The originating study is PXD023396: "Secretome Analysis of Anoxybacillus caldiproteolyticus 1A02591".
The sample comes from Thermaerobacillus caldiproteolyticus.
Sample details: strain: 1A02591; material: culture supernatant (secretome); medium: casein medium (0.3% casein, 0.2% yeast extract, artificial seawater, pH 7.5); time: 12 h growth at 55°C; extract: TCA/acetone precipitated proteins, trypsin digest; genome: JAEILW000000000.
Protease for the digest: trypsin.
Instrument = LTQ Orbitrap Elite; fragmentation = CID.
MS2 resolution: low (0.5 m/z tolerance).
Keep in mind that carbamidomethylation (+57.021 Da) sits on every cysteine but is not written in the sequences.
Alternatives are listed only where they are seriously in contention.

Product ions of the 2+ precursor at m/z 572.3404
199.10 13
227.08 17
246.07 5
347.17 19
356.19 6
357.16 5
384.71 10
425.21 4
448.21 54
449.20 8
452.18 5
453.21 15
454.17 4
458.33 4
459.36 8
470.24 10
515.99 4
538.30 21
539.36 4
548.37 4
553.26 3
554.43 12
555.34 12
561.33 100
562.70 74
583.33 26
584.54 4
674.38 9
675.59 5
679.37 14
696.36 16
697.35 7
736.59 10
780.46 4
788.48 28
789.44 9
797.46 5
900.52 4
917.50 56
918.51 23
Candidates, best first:
1. LLENIITTAR, probability 99%
Mods: none
Molecular formula: C50H90N14O16
Monoisotopic mass: 1142.6659 Da
Error: +0.3 ppm
Explained intensity: 73%
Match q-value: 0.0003
From protein: Spore germination protein (HNR31_003768, A0A7V9ZAC4)
Organism: Thermaerobacillus caldiproteolyticus
Measured neutral mass: 1142.666 Da
Order not shown by the fragments: A9-R10
Explained peaks:
199.10 13 a2
227.08 17 b2
246.07 5 y2
347.17 19 y3
356.19 6 b3
357.16 5 ?
384.71 10 ?
425.21 4 ?
448.21 54 y4
449.20 8 y4 M+1
452.18 5 b4-H2O
453.21 15 b4-NH3
454.17 4 b4-NH3 M+1
458.33 4 ?
459.36 8 y8++
470.24 10 b4
515.99 4 y9++
538.30 21 ?
539.36 4 ?
548.37 4 ?
553.26 3 ?
554.43 12 ?
555.34 12 ?
561.33 100 y5
562.70 74 ?
583.33 26 b5
584.54 4 ?
674.38 9 y6
675.59 5 ?
679.37 14 b6-NH3
696.36 16 b6
697.35 7 b6 M+1
736.59 10 ?
780.46 4 b7-NH3
788.48 28 y7
789.44 9 y7 M+1
797.46 5 b7
900.52 4 y8-NH3
917.50 56 y8
918.51 23 y8 M+1